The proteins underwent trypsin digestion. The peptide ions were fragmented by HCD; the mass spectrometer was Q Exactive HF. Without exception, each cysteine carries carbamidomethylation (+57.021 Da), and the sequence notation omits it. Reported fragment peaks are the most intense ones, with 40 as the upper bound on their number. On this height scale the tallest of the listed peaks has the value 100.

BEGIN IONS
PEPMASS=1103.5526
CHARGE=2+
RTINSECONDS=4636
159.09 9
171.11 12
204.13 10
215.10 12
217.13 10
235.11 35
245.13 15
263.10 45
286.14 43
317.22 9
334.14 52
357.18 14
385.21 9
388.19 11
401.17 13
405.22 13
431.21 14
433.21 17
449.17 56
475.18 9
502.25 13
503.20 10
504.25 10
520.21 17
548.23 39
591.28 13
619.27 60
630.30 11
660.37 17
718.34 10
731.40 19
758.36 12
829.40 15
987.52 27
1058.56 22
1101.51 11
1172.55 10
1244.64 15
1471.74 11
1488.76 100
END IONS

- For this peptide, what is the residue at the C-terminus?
  K, lysine.

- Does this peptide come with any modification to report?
  Negative.

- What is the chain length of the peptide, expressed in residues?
  Its length is 22 residues.

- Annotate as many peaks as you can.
  159.09 = imm(W), 171.11 = internal-VA, 204.13 = y2+, 215.10 = internal-DV, 217.13 = internal-PF-CO, 235.11 = a2+, 245.13 = internal-PF, 263.10 = b2+, 286.14 = internal-ADV, 317.22 = y3+, 334.14 = b3+, 357.18 = internal-ADVA, 385.21 = internal-DVAV, 431.21 = internal-PFW, 433.21 = internal-FADV, 449.17 = b4+, 548.23 = b5+, 591.28 = a6+, 619.27 = b6+, 630.30 = internal-PFWAGA, 660.37 = y7+, 718.34 = b7+, 731.40 = y8+, 987.52 = y11+, 1058.56 = y12+, 1244.64 = y13+, 1471.74 = y15-NH3+, 1488.76 = y15+

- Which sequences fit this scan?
  DFADVAVPFWAGAQASNAALGK
Assignment confidence: confident
Not ruled out: -

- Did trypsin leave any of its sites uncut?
  Zero missed sites.